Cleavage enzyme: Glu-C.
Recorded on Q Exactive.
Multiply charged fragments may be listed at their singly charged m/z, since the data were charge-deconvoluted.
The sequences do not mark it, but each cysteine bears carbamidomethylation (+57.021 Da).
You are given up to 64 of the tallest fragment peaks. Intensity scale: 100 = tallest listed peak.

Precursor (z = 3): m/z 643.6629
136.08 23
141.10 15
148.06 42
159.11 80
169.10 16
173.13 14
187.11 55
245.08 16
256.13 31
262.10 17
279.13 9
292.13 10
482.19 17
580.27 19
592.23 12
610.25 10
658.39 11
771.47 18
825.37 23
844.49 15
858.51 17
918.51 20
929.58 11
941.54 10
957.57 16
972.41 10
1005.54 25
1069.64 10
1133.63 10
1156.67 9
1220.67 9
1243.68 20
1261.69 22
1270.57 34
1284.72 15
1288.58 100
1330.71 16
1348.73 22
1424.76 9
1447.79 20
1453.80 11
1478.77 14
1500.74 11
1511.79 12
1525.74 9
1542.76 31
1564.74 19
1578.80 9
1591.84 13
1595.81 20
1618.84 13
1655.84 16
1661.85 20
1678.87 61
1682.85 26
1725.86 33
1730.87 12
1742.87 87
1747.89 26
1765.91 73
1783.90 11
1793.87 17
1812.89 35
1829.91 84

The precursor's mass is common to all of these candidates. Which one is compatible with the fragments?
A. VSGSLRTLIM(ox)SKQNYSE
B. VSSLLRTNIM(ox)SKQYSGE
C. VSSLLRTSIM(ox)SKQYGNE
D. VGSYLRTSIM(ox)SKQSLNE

C, peptide VSSLLRTSIM(ox)SKQYGNE. Ion types: b and y; matched: 4 for A, 6 for B, 14 for C and 3 for D.

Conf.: 0.99
Explained peaks: y1 (148.06) | y2 (262.10) | y4 (482.19) | y5 (610.25) | y7 (825.37) | y8 (972.41) | y13 (1542.76) | y14 (1655.84) | y15 (1742.87) | y16 (1829.91) | b2 (187.11) | b8 (844.49) | b9 (957.57) | b13 (1447.79) | y2-NH3 (245.08) | y13-CH4SO (1478.77) | y13-NH3 (1525.74) | y14-CH4SO (1591.84) | y15-CH4SO (1678.87) | y15-NH3 (1725.86) | y16-CH4SO (1765.91) | y16-NH3 (1812.89) | b2-H2O (169.10) | b3-H2O (256.13) | a2 (159.11) | a9 (929.58) | QY internal (292.13) | Y immonium (136.08)